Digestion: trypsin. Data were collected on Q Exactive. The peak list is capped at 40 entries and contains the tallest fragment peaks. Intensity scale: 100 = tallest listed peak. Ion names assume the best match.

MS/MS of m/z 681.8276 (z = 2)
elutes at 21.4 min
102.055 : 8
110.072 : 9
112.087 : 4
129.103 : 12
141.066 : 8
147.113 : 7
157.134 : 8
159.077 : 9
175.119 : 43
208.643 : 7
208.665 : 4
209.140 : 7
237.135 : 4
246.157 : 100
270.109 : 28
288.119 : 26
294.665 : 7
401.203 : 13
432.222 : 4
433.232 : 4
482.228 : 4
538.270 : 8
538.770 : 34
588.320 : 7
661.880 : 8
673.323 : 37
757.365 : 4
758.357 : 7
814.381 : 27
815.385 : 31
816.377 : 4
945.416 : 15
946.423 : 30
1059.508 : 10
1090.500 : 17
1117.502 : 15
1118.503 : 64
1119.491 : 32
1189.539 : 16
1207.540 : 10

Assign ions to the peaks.
102.055	imm. E
112.087	imm. R-NH3
141.066	b(2)-H2O
159.077	b(2)
175.119	y(1)
246.157	y(2)
270.109	b(3)-H2O
288.119	b(3)
401.203	b(4)
432.222	y(4)
538.270	y(10) 2+
588.320	y(5)
757.365	y(7)-NH3
814.381	y(8)-NH3
945.416	y(9)-NH3
1117.502	b(11)

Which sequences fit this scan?
- ASELMGGERGEAR - almost certain, 99%

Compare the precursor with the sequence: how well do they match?
m/z (calc) = 681.8252; error = +3.6 ppm.

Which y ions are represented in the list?
y1, y2, y4, y5 and y10.